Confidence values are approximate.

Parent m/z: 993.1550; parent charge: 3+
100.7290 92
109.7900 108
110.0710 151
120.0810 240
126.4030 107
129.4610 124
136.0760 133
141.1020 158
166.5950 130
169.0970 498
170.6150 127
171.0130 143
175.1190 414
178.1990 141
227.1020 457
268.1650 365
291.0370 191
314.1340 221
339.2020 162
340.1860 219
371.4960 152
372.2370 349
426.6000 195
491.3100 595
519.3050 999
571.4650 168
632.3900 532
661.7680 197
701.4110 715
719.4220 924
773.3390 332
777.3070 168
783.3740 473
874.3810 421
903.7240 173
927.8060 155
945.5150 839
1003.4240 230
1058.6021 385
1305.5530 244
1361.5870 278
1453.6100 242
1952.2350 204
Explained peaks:
  110.07 imm H
  120.08 imm F
  141.10 internal PA-CO
  169.10 internal PA
  175.12 y1
  227.10 internal PE
  268.17 internal PAV
  314.13 internal SPE
  339.20 internal PAVA
  340.19 internal PEL
  372.24 b2
  491.31 a3
  519.31 b3
  632.39 b4
  701.41 b5-H2O
  719.42 b5
  773.34 y7
  874.38 y8
  945.52 b7
  1003.42 y9
  1058.60 b8
  1305.55 y12
Possible peptides:
* (itraq4)-LNFLSPELPAVAEFSTNETMGHSADR 90%
Mods: an iTRAQ 4-plex tag on the N-terminus
Formula: C127[13C]3H201N34[15N]O43S
Bonds covered: 11 of 25
From protein: Trifunctional enzyme subunit beta, mitochondrial (Hadhb, Q99JY0)
Protein positions: 205-230
Taxon: Mus musculus
Precursor neutral mass: 2976.443 Da
Residues the ladder does not order: L1-N2, P6-E7, P9-F14, S15-N17, M20-D25

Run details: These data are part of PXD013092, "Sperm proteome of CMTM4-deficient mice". Organism: Mus musculus. Recorded for this sample: material: sperm; itraq mix: Cmtm4 knockout and wild type. Digestion protease: trypsin. These spectra were measured on Q Exactive.